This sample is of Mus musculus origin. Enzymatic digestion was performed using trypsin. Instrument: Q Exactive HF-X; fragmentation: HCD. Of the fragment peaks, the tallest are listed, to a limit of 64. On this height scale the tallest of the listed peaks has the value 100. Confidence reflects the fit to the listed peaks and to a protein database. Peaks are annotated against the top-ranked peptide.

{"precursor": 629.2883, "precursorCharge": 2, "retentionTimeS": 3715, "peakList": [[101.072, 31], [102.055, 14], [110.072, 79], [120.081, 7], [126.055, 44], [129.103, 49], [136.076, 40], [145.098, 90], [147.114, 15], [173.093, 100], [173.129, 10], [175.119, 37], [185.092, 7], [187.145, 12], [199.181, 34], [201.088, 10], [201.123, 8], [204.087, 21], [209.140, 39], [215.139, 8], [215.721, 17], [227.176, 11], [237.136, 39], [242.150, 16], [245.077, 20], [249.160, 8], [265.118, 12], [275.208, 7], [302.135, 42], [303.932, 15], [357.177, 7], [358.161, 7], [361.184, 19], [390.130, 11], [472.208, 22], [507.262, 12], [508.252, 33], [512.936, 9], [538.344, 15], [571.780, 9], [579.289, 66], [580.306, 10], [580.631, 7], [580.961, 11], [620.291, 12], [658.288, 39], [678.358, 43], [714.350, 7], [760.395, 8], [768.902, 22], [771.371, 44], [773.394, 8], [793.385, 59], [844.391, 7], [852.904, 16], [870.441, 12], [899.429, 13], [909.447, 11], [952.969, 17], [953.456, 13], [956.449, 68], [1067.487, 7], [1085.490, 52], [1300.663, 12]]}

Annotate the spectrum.
y1+	175.119
y3+	361.184
y4+	508.252
y5+	579.289
y6+	678.358
y7+	793.385
y8+	956.449
y9+	1085.490
b2+	173.093
b3+	302.135
y9-H2O+	1067.487
a2+	145.098
prec-H2O++	620.291
int AE	201.088
E immonium	102.055
F immonium	120.081
Y immonium	136.076

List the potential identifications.
TAEYDVAFGER
P(correct): 90%

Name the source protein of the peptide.
Collagen alpha-1(VI) chain (Col6a1, Q04857), residues 988 to 998.

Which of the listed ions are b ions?
b2 and b3.

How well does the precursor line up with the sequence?
The computed m/z is 629.2909; the error is therefore -4.2 ppm.

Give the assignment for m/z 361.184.
The ion at m/z 361.184 is y3+, corresponding to the last 3 residues (GER), charge 1+.